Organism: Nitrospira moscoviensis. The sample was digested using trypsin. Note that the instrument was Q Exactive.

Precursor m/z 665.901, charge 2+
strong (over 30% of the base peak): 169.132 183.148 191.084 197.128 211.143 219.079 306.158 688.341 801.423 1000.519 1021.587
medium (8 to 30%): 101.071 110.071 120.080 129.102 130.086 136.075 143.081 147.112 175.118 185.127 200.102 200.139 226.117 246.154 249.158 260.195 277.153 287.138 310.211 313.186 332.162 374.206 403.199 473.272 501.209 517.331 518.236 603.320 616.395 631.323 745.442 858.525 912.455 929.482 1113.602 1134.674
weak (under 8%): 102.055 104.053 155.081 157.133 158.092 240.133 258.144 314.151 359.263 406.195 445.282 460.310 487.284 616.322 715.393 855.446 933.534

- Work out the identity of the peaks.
  147.11: y1; 260.20: y2; 359.26: y3; 460.31: y4; 517.33: y5; 616.40: y6; 745.44: y7; 858.53: y8; 1021.59: y9; 1134.67: y10; 197.13: b2; 310.21: b3; 473.27: b4; 715.39: b6; 129.10: y1-18; 130.09: y1-17; 169.13: a2; 445.28: a4; 240.13: int(VGT-18); 258.14: int(VGT); 374.21: int(PLY); 406.20: int(YLE); 102.06: imm. E; 136.08: imm. Y

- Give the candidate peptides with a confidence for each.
  VPLYLEVGTVIK
Reliability: 99%
Other possibilities: nothing close
Probably mixed in: SMIAQLGLPDMR (2+), giving 175.12: y1; 219.08: b2; 306.16: y2; 332.16: b3; 403.20: b4; 518.24: y4; 631.32: y5; 688.34: y6; 801.42: y7; 929.48: y8; 1000.52: y9; 1113.60: y10